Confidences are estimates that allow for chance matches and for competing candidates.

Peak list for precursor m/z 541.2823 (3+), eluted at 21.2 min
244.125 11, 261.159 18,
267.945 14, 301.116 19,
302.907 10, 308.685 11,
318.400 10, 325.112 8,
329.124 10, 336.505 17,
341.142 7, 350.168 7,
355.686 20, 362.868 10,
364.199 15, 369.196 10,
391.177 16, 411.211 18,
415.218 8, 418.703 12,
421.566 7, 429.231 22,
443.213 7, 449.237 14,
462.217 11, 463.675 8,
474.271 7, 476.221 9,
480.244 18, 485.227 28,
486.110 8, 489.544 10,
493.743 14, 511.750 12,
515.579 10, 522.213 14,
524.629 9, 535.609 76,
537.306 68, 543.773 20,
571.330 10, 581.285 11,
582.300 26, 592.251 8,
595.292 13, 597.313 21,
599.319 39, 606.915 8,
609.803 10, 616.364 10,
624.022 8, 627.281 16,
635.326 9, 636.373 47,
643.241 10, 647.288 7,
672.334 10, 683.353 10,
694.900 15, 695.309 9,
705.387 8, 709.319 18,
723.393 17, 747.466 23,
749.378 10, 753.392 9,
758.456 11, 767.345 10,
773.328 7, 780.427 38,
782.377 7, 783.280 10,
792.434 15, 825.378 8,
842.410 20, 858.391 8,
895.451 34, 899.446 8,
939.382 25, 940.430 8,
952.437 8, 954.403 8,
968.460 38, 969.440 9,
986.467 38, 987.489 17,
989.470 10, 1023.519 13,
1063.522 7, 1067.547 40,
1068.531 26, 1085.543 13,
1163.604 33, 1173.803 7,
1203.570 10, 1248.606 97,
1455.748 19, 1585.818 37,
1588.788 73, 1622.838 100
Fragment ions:
y2 261.159
y4 537.306
y5 636.373
y6 723.393
y7 780.427
y8 895.451
y9 1023.519
y11 2+ 597.313
b3 429.231
b5 599.319
b6 2+ 364.199
b7 842.410
b8 899.446
b9 986.467
b9 2+ 493.743
b10 1085.543
b11 1248.606
y2-NH3 244.125
y6-H2O 705.387
y10-NH3 1063.522
b3-H2O 411.211
b5-NH3 582.300
b6-NH3 2+ 355.686
b7-NH3 825.378
b9-H2O 968.460
b9-NH3 969.440
b9-NH3 2+ 485.227
b10-H2O 1067.547
b10-NH3 1068.531
b12-H2O 2+ 672.334
precursor-NH3 3+ 535.609
internal GQD 301.116
Proposed sequence: KYHLGQDGSVYLNK (confidence 99%)
Mods: none; Formula: C73H112N20O22; Intensity explained: 48%; Bond coverage: 9 of 13; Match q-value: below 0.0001; From protein: Starch-binding associating with outer membrane (SAMN05444388_102377, A0A1M5J402); Species: Flavobacterium johnsoniae; Precursor neutral mass: 1620.825 Da

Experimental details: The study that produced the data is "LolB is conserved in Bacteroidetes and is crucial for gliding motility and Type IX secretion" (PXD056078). The sample was taken from Flavobacterium johnsoniae. Proteolysis: trypsin. Instrument | timsTOF Pro.